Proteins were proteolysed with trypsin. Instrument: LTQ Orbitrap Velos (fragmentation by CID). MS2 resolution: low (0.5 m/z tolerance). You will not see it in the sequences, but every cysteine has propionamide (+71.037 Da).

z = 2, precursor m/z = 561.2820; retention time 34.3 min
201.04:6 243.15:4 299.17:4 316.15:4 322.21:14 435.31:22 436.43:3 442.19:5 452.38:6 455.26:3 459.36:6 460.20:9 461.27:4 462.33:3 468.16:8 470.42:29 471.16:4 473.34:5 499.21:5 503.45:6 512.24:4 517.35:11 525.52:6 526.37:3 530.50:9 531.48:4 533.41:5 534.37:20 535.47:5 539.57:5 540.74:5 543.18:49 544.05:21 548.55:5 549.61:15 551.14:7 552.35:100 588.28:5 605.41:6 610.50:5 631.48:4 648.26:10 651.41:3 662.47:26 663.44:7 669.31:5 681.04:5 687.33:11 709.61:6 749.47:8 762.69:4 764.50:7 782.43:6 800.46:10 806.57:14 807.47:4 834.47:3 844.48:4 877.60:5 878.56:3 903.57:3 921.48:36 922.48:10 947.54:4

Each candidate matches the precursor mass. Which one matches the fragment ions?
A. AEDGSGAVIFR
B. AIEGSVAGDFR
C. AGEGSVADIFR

A

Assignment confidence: confident
Identified fragments: {"b2": 201.04, "b3": 316.15, "y2": 322.21, "y3": 435.31, "y3 isotope": 436.43, "b5-H2O": 442.19, "b5": 460.20, "b6-H2O": 499.21, "y4-NH3 or b6": 517.35, "y4": 534.37, "y4 isotope": 535.47, "p-H2O^2+": 552.35, "b7": 588.28, "y5": 605.41, "y6": 662.47, "y6 isotope": 663.44, "b8-H2O": 669.31, "b8": 687.33, "y7": 749.47, "b9-H2O": 782.43, "b9": 800.46, "y8": 806.57, "y8 isotope": 807.47, "y9-H2O": 903.57, "y9": 921.48, "y9 isotope": 922.48, "b10": 947.54}